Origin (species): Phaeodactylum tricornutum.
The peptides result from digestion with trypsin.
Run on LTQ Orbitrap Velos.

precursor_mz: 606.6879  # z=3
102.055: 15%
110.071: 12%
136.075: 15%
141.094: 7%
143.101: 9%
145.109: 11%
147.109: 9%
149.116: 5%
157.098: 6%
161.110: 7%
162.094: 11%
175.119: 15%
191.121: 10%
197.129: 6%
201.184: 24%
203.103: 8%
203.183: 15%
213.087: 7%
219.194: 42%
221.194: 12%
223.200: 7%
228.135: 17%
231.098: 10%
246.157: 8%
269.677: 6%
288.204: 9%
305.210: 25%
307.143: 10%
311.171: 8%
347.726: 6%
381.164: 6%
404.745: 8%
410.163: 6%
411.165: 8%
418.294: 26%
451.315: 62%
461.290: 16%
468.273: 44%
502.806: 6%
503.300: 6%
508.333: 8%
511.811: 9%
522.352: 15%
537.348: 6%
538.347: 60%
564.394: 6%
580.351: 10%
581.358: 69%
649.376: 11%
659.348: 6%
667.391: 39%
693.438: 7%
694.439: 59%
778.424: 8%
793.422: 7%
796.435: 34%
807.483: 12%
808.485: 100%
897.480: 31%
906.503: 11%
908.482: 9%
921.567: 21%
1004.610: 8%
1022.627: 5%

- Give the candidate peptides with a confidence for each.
  [iTRAQ8plex]-YLLNLTEESK[iTRAQ8plex]
P(correct): 99%

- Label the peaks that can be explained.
  Imm-E at 102.055, Imm-Y at 136.075, int TE-CO at 203.103, int TE-H2O at 213.087, int LN at 228.135, int TE at 231.098, y2++ at 269.677, whole tag at 305.210, y1+ at 451.315, b1+ at 468.273, y2+ at 538.347, b2+ at 581.358, y3-H2O+ at 649.376, y3+ at 667.391, b3+ at 694.439, y4-H2O+ at 778.424, y4+ at 796.435, b4+ at 808.485, y5+ at 897.480, b5+ at 921.567, b6-H2O+ at 1004.610, b6+ at 1022.627

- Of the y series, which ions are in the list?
  y1, y2, y3, y4 and y5.

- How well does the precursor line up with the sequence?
  From the calculated m/z, 606.6871, an error of +1.3 ppm follows.